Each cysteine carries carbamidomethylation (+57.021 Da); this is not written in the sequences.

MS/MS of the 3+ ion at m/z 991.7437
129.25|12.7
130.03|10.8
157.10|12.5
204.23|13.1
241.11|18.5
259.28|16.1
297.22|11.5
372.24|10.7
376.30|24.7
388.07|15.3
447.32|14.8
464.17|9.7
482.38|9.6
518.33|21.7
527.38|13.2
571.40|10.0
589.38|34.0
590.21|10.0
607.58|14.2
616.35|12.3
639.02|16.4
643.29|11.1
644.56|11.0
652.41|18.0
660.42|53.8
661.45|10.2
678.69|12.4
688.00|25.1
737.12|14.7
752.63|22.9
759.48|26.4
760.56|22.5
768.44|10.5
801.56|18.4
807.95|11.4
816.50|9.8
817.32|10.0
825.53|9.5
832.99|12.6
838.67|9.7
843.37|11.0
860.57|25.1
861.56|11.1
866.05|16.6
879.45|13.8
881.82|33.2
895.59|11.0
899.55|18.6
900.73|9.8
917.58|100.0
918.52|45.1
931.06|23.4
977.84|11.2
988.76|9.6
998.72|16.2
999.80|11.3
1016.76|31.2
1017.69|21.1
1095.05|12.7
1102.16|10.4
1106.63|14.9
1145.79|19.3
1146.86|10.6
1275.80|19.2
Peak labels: 204.23 y2; 376.30 y4; 447.32 y5; 518.33 y6; 589.38 y7; 660.42 y8; 759.48 y9; 860.57 y10; 917.58 y11; 1016.76 y12; 1145.79 y13; 571.40 y7-H2O; 899.55 y11-H2O; 737.12 b14-H3PO4 2+; 801.56 b15-H3PO4 2+; 866.05 b16-H3PO4 2+; 1106.63 y23-H3PO4 2+ or b10-H3PO4; 590.21 y7 isotope; 661.45 y8 isotope; 861.56 y10 isotope; 900.73 y11-H2O isotope; 918.52 y11 isotope; 1017.69 y12 isotope; 1146.86 y13 isotope
First choice: AIS[+79.9663]VRGDS[+79.9663]EEAS[+79.9663]GAEEEVGTVAAAATAGK [98%]
PTMs: phosphorylation on S3, phosphorylation on S8 and phosphorylation on S12; Molecular formula: C111H188N33O56P3; Monoisotopic mass: 2972.2091 Da; Matched intensity: 51%; Backbone bonds with an ion: 11 of 28; Protein: Sal-like protein 2 (SALL2, Q9Y467); Residues: 795-823; Neutral mass: 2972.209 Da; Order taken from the database: A1-E16, T26-A27, G28-K29

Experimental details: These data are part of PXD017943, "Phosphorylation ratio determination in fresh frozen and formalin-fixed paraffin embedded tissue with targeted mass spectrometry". Sample species: Homo sapiens. Sample conditions: material: fresh frozen brain tissue; clinical group: glioblastoma multiforme. Instrument for these spectra: Orbitrap Fusion Lumos. Fragment masses are of low resolution, good to about 0.5 m/z.